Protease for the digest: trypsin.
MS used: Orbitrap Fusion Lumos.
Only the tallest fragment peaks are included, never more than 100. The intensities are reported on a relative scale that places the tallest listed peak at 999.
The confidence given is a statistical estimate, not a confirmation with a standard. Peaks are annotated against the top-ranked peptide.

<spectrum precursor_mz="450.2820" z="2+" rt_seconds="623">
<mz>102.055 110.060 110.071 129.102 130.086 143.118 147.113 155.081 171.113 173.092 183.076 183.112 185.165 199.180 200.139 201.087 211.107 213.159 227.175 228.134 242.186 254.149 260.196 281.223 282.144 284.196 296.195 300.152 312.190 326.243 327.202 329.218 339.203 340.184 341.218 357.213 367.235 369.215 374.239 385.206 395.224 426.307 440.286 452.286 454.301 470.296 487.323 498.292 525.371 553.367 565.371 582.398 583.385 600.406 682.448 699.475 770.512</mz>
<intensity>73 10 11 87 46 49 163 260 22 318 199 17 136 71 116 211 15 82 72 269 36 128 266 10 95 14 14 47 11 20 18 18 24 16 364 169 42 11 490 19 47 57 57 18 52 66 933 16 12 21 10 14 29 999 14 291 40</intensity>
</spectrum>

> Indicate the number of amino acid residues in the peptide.
8 amino acid residues.

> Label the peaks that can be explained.
102.055 [a1], 129.102 [y1-18], 130.086 [y1-17], 143.118 [AV-28 internal], 147.113 [y1], 171.113 [AV internal], 173.092 [a2], 183.076 [b2-18], 185.165 [VL-28 internal], 199.180 [LL-28 internal], 200.139 [LN-28 internal], 201.087 [b2], 213.159 [VL internal], 227.175 [LL internal], 228.134 [LN internal], 242.186 [y2-18], 260.196 [y2], 282.144 [b3-18], 284.196 [AVL internal], 300.152 [b3], 326.243 [VLL internal], 341.218 [LLN internal], 357.213 [y3-17], 374.239 [y3], 395.224 [b4-18], 440.286 [VLLN internal], 454.301 [LLNL internal], 470.296 [y4-17], 487.323 [y4], 583.385 [y5-17], 600.406 [y5], 682.448 [y6-17], 699.475 [y6], 770.512 [y7]

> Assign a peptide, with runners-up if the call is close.
EAVLLNLK, 99%

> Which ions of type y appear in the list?
y1, y2, y3, y4, y5, y6 and y7.

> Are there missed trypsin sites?
Count: 0.

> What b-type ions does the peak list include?
b2 and b3.

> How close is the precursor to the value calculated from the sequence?
Expected m/z 450.2817; deviation +0.8 ppm.